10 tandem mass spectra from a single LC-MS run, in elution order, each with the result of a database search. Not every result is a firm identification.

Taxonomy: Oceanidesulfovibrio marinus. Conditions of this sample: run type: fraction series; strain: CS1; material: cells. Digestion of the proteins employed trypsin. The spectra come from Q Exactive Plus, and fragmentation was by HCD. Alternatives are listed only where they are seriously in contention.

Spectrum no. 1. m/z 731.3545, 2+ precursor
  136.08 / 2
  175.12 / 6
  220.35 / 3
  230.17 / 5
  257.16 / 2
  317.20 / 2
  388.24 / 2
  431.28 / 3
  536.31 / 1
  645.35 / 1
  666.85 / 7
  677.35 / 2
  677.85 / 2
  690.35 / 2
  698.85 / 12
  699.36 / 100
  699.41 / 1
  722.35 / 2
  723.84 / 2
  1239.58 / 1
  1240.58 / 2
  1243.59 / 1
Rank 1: (tmt)-SAC(cam)SM(ox)AATYVR
Reliability: fairly high, 90%
Assignments: 136.08 = immonium Y, 175.12 = y1, 230.17 = tag ion, 257.16 = y2-NH3, 317.20 = b1, 388.24 = b2, 699.36 = precursor-CH4SO²⁺, 722.35 = precursor-H2O²⁺

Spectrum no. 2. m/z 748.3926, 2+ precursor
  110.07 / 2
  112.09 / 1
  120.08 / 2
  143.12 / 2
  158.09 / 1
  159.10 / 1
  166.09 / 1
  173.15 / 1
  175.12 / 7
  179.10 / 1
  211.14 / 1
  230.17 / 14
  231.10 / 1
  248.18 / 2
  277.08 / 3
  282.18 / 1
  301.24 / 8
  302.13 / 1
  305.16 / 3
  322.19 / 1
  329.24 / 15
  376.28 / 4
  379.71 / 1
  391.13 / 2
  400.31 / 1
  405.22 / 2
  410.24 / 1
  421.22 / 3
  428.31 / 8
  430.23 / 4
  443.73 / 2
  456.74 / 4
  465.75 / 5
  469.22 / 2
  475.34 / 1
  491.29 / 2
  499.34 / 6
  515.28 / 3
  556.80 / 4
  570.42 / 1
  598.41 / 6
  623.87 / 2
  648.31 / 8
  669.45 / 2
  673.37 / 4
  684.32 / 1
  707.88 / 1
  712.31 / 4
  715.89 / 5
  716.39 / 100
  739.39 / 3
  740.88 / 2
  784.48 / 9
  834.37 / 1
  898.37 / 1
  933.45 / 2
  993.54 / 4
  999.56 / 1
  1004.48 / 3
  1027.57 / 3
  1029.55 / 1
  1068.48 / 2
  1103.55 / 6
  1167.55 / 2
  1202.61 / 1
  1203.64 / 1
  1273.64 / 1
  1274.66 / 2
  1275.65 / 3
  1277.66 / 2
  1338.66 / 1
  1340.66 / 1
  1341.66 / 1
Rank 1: (tmt)-VVAVADNEM(ox)FR
Reliability: high, 99%
Assignments: 112.09 = immonium R-NH3, 120.08 = immonium F, 158.09 = y1-NH3, 175.12 = y1, 230.17 = tag ion, 301.24 = a1, 305.16 = y2-NH3, 322.19 = y2, 329.24 = b1, 391.13 = internal NEM(ox), 400.31 = a2, 405.22 = y3-CH4SO, 428.31 = b2, 469.22 = y3, 499.34 = b3, 570.42 = a4, 598.41 = b4, 648.31 = y5-CH4SO, 669.45 = b5, 712.31 = y5, 716.39 = precursor-CH4SO²⁺, 739.39 = precursor-H2O²⁺, 784.48 = b6, 834.37 = y7-CH4SO, 898.37 = y7, 933.45 = y8-CH4SO, 999.56 = a8, 1004.48 = y9-CH4SO, 1027.57 = b8, 1068.48 = y9, 1103.55 = y10-CH4SO, 1167.55 = y10

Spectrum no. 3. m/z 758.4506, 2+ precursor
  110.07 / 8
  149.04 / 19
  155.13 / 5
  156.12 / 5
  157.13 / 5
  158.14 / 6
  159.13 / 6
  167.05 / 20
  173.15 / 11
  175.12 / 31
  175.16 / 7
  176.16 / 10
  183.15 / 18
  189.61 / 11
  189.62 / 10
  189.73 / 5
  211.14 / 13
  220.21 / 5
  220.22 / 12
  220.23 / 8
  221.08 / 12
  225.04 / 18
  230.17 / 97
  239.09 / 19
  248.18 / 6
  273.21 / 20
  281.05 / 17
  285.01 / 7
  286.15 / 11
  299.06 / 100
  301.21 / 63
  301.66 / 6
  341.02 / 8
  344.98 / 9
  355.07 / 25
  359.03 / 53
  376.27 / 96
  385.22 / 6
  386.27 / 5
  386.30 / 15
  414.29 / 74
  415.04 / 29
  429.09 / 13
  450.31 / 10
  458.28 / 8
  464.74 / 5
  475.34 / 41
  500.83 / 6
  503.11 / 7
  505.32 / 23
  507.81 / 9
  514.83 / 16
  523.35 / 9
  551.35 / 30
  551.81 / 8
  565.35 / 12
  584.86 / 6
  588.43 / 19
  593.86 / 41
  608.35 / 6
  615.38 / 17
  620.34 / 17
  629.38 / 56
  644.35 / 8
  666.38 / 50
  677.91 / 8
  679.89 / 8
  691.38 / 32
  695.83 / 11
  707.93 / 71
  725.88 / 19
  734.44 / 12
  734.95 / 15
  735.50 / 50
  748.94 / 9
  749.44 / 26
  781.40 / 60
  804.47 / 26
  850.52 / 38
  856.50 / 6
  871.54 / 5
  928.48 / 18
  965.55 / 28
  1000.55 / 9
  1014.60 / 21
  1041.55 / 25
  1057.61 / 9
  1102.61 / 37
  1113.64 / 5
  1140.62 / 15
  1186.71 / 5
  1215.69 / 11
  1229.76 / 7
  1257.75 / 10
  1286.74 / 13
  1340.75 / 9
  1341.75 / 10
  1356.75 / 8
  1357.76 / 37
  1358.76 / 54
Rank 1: (tmt)-ALHDDFIVK(tmt)
Reliability: high, 99%
Assignments: 110.07 = immonium H, 230.17 = tag ion, 273.21 = a1, 301.21 = b1, 376.27 = y1, 386.30 = a2, 414.29 = b2, 464.74 = b6²⁺, 475.34 = y2, 523.35 = a3, 551.35 = b3, 551.81 = y7²⁺, 588.43 = y3, 608.35 = y8²⁺, 666.38 = b4, 735.50 = y4, 749.44 = precursor-H2O²⁺, 781.40 = b5, 850.52 = y5, 928.48 = b6, 965.55 = y6, 1041.55 = b7, 1102.61 = y7, 1140.62 = b8, 1215.69 = y8

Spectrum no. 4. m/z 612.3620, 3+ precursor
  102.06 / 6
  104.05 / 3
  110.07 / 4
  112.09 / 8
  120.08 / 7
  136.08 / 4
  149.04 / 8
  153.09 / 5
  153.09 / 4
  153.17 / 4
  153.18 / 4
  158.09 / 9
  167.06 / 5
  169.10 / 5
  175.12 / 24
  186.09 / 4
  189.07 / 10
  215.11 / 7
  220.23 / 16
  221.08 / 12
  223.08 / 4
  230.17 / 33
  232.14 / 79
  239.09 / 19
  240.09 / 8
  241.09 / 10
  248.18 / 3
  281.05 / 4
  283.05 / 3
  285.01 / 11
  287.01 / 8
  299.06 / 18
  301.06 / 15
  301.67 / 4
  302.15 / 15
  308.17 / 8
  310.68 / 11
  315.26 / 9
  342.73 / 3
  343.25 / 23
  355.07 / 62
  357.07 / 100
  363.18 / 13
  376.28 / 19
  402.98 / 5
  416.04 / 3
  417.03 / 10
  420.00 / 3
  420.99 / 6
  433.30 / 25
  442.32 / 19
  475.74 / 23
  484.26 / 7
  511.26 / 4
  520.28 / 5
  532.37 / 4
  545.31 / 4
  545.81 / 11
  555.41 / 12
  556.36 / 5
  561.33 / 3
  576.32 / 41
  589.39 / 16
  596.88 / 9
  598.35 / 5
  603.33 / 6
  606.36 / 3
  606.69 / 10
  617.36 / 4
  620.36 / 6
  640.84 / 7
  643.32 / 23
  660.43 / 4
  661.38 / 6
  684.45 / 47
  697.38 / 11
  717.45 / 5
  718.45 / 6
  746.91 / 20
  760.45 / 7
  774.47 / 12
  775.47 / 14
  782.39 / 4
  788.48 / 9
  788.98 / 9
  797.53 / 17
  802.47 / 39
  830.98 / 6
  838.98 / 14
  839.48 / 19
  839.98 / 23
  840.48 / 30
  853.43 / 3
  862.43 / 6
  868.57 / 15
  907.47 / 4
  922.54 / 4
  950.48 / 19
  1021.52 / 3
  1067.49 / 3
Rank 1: (tmt)-LVLELAPARPNAEGR
Reliability: high, 99%
Assignments: 102.06 = immonium E, 112.09 = immonium R-NH3, 158.09 = y1-NH3, 175.12 = y1, 215.11 = y2-NH3, 230.17 = tag ion, 232.14 = y2, 315.26 = a1, 343.25 = b1, 442.32 = b2, 475.74 = y9-NH3²⁺, 484.26 = y9²⁺, 511.26 = y10-NH3²⁺, 555.41 = b3, 576.32 = y11²⁺, 596.88 = b9²⁺, 606.36 = precursor-H2O³⁺, 606.69 = precursor-NH3³⁺, 640.84 = y12²⁺, 643.32 = y6, 684.45 = b4, 697.38 = y13²⁺, 746.91 = y14²⁺, 782.39 = y7-NH3, 797.53 = b5, 802.47 = b13²⁺, 830.98 = b14²⁺, 853.43 = y8-NH3, 868.57 = b6, 950.48 = y9-NH3, 1021.52 = y10-NH3

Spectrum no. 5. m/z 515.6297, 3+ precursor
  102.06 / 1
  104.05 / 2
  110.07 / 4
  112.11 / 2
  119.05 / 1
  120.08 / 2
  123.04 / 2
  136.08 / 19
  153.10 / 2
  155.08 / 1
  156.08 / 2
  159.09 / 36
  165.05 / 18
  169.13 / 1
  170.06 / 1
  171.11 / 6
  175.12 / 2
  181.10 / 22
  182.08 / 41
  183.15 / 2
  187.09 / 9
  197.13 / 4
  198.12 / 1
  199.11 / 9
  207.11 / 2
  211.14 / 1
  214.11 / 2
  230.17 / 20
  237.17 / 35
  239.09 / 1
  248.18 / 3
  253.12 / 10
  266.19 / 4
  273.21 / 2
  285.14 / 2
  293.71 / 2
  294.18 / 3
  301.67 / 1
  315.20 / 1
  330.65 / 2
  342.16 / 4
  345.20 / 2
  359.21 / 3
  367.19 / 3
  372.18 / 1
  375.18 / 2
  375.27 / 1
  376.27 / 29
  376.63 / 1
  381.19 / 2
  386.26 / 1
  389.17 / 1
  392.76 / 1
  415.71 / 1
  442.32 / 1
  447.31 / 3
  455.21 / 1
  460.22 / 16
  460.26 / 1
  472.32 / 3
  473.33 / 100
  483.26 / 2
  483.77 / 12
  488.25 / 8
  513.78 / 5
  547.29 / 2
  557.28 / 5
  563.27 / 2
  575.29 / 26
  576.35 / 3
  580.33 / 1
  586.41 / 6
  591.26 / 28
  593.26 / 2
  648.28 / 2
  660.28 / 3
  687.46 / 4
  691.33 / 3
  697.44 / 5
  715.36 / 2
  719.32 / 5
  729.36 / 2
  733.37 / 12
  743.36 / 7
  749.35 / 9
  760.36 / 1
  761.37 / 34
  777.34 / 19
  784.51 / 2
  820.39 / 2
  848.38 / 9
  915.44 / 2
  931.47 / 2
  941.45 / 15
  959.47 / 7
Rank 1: (tmt)-EESWPTLPK(tmt)
Reliability: high, 99%
Assignments: 102.06 = immonium E, 159.09 = immonium W, 171.11 = internal PT-CO, 181.10 = internal PT-H2O, 183.15 = internal LP-CO, 199.11 = internal PT, 211.14 = internal LP, 230.17 = tag ion, 237.17 = y2²⁺, 293.71 = y3²⁺, 359.21 = b1, 376.27 = y1, 392.76 = y5²⁺, 460.26 = a2, 473.33 = y2, 488.25 = b2, 547.29 = a3, 557.28 = b3-H2O, 575.29 = b3, 586.41 = y3, 687.46 = y4, 733.37 = a4, 743.36 = b4-H2O, 761.37 = b4, 784.51 = y5, 931.47 = a6, 941.45 = b6-H2O, 959.47 = b6

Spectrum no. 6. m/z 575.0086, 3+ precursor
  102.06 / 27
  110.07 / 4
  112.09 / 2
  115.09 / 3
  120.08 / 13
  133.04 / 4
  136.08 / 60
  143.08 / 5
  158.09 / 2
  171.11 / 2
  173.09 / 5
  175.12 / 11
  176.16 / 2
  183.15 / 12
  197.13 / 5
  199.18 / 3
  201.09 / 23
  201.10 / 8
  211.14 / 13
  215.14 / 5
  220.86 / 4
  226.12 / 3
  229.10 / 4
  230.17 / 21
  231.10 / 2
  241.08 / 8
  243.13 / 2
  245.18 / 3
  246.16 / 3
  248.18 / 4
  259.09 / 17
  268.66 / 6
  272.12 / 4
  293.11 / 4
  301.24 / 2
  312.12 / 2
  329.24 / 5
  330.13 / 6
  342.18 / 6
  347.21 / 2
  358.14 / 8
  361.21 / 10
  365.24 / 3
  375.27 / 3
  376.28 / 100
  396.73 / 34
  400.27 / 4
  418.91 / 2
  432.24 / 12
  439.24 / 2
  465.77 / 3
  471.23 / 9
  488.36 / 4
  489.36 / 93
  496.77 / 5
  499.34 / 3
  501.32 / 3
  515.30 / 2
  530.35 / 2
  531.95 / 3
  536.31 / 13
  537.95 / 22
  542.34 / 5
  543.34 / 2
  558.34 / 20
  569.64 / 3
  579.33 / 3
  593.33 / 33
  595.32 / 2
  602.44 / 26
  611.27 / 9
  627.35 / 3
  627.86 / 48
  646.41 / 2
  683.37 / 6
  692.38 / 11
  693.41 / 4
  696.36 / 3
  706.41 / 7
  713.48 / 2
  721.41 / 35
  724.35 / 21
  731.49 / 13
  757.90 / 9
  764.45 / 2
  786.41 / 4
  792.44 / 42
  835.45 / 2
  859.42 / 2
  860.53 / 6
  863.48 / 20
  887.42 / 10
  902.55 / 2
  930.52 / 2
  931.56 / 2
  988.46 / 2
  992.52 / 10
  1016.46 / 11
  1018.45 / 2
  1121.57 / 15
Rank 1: (tmt)-VATGYAAEEILK(tmt)
Reliability: high, 99%
Assignments: 102.06 = immonium E, 115.09 = internal AA-CO, 136.08 = immonium Y, 143.08 = internal AA, 173.09 = internal AT, 201.09 = internal AE, 215.14 = internal EI-CO, 230.17 = tag ion, 231.10 = internal EE-CO, 241.08 = internal EE-H2O, 243.13 = internal EI, 245.18 = y2²⁺, 259.09 = internal EE, 272.12 = internal AAE, 301.24 = a1, 312.12 = internal AEE-H2O, 329.24 = b1, 330.13 = internal AEE, 376.28 = y1, 400.27 = b2, 489.36 = y2, 501.32 = b3, 530.35 = a4, 558.34 = b4, 602.44 = y3, 693.41 = a5, 713.48 = y4-H2O, 721.41 = b5, 731.49 = y4, 764.45 = a6, 792.44 = b6, 860.53 = y5, 863.48 = b7, 931.56 = y6, 992.52 = b8, 1121.57 = b9

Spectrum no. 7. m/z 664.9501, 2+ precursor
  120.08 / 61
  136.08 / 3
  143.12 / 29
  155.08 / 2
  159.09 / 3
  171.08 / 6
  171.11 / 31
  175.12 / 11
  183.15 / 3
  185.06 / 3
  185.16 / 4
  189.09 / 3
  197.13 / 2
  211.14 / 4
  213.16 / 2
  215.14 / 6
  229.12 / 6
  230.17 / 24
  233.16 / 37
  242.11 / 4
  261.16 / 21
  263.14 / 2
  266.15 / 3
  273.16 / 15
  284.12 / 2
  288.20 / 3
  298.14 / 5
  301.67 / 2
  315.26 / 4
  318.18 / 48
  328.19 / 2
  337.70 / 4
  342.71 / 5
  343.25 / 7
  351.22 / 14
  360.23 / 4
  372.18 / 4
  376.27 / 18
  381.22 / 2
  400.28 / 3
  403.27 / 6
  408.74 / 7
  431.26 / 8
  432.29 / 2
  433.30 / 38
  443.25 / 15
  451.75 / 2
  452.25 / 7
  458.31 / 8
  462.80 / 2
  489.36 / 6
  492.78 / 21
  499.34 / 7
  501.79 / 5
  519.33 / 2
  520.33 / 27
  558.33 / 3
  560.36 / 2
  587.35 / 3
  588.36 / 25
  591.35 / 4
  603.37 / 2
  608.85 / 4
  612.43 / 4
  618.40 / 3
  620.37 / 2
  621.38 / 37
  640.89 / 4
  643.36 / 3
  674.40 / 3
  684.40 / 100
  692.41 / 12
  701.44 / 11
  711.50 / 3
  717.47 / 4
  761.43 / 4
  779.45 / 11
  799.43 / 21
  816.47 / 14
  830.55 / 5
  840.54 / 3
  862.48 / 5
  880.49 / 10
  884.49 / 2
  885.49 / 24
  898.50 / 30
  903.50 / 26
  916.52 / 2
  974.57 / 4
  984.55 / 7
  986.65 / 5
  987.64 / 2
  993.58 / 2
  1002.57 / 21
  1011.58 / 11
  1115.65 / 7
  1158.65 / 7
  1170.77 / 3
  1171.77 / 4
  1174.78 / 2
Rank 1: (tmt)-IGVIVELK(tmt)
Reliability: fairly high, 90%
Assignments: 230.17 = tag ion, 315.26 = a1, 343.25 = b1, 376.27 = y1, 400.28 = b2, 489.36 = y2, 499.34 = b3, 612.43 = b4, 618.40 = y3, 711.50 = b5, 717.47 = y4, 830.55 = y5, 840.54 = b6, 986.65 = y7

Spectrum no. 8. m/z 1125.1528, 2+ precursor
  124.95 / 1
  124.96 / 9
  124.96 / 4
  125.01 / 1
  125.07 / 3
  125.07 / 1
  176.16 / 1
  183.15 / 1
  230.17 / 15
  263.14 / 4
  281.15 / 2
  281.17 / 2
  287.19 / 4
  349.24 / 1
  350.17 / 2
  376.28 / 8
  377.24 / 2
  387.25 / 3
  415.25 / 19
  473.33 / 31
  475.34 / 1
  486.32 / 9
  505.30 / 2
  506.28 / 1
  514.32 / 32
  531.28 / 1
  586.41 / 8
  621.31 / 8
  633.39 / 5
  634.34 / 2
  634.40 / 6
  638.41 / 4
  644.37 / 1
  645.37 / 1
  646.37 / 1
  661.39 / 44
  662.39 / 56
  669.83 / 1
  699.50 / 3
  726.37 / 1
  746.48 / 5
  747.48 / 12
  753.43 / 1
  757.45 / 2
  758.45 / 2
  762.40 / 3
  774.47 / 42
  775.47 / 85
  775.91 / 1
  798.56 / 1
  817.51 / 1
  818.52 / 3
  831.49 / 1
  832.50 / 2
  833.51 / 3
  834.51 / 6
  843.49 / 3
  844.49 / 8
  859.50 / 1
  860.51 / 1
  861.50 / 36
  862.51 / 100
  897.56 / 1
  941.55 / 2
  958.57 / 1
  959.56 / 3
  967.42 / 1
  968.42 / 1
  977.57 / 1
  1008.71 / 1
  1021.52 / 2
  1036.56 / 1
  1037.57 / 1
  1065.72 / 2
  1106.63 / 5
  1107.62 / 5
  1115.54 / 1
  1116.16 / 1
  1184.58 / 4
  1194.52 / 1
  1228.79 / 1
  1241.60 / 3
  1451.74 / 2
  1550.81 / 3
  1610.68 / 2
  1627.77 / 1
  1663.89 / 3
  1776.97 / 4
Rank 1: (tmt)-FQEQTGTYGPLVILPK(tmt)
Reliability: fairly high, 90%
Assignments: 230.17 = tag ion, 349.24 = a1, 376.28 = y1, 377.24 = b1, 473.33 = y2, 505.30 = b2, 586.41 = y3, 634.34 = b3, 699.50 = y4, 762.40 = b4, 798.56 = y5, 1008.71 = y7, 1021.52 = b7, 1065.72 = y8, 1184.58 = b8, 1228.79 = y9, 1241.60 = b9, 1451.74 = b11, 1550.81 = b12, 1663.89 = b13, 1776.97 = b14

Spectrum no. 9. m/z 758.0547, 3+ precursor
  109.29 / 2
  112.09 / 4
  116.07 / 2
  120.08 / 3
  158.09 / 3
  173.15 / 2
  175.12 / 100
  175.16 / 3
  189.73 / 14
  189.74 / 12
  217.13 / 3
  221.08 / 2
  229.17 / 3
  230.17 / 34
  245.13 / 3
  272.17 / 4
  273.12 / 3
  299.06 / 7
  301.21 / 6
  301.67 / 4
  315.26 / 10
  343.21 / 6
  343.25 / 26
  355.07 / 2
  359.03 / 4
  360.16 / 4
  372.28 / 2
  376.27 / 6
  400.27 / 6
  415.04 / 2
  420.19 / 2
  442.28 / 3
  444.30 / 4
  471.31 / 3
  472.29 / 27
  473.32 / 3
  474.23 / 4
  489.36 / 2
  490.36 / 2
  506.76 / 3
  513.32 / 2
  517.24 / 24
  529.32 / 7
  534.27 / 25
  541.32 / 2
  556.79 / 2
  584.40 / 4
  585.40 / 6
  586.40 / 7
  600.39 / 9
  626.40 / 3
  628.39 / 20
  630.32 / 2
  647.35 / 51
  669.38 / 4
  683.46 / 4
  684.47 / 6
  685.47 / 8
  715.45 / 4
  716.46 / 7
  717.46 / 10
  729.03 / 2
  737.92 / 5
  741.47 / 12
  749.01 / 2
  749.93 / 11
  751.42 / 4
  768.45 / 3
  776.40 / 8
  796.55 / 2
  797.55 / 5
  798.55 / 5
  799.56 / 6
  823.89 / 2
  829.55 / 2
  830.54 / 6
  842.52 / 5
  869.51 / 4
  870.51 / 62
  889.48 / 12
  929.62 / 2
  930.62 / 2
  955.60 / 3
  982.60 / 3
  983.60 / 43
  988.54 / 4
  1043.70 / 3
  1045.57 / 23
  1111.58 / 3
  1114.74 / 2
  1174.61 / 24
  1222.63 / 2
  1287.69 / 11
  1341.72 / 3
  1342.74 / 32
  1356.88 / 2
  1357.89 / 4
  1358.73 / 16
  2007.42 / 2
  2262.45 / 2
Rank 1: (tmt)-DPVQVDEVMEQM(ox)LAVAPR
Reliability: low, 50%
Next best: (tmt)-DPVQVDEVM(ox)EQMLAVAPR [low, 50%]
Assignments for the first candidate: 112.09 = immonium R-NH3, 158.09 = y1-NH3, 175.12 = y1, 230.17 = tag ion, 272.17 = y2, 343.21 = y3, 442.28 = y4, 506.76 = y9-H2O²⁺, 513.32 = y5, 541.32 = b3, 626.40 = y6, 669.38 = b4, 751.42 = b5-NH3, 768.45 = b5, 1111.58 = b8
Apparently also in the isolation window: (tmt)-LEGVLEIPFDR [z=2] - 472.29 = b2, 529.32 = b3, 534.27 = y4, 628.39 = b4, 647.35 = y5, 741.47 = b5, 776.40 = y6, 870.51 = b6, 889.48 = y7, 983.60 = b7, 988.54 = y8, 1045.57 = y9, 1174.61 = y10, 1342.74 = b10

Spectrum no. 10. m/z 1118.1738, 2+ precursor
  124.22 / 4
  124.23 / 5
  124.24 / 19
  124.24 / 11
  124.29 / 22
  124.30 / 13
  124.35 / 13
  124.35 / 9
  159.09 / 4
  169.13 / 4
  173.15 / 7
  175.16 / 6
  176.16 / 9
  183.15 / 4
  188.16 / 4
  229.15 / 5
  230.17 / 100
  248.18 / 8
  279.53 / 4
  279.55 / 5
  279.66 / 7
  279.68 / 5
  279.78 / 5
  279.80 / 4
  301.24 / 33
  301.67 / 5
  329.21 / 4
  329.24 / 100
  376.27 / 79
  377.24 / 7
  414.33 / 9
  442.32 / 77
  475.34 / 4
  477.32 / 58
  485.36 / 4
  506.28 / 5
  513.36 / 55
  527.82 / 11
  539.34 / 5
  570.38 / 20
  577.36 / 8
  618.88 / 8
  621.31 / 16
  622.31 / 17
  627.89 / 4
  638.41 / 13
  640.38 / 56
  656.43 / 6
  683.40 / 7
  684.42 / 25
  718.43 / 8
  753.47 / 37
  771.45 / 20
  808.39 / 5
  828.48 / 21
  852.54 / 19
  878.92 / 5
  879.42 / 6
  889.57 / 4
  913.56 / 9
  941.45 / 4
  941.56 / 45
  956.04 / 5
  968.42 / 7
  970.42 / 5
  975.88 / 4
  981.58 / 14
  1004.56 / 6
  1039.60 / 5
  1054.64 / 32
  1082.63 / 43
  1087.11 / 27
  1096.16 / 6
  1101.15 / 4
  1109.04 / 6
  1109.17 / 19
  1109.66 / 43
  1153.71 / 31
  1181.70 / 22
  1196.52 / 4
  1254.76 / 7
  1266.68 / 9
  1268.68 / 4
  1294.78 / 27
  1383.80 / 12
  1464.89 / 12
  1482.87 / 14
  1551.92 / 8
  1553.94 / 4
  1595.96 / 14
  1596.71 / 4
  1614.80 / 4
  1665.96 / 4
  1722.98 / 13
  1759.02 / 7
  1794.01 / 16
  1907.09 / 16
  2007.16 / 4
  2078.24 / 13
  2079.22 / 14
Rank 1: (tmt)-VIAGNSGILVTEVLYTK(tmt)
Reliability: high, 99%
Assignments: 230.17 = tag ion, 301.24 = a1, 329.24 = b1, 376.27 = y1, 414.33 = a2, 442.32 = b2, 477.32 = y2, 485.36 = a3, 513.36 = b3, 570.38 = b4, 640.38 = y3, 656.43 = a5, 684.42 = b5, 753.47 = y4, 771.45 = b6, 828.48 = b7, 852.54 = y5, 913.56 = a8, 941.56 = b8, 981.58 = y6, 1054.64 = b9, 1082.63 = y7, 1109.17 = precursor-H2O²⁺, 1109.66 = precursor-NH3²⁺, 1153.71 = b10, 1181.70 = y8, 1254.76 = b11, 1294.78 = y9, 1383.80 = b12, 1464.89 = y11, 1482.87 = b13, 1551.92 = y12, 1595.96 = b14, 1665.96 = y13, 1722.98 = y14, 1759.02 = b15, 1794.01 = y15, 1907.09 = y16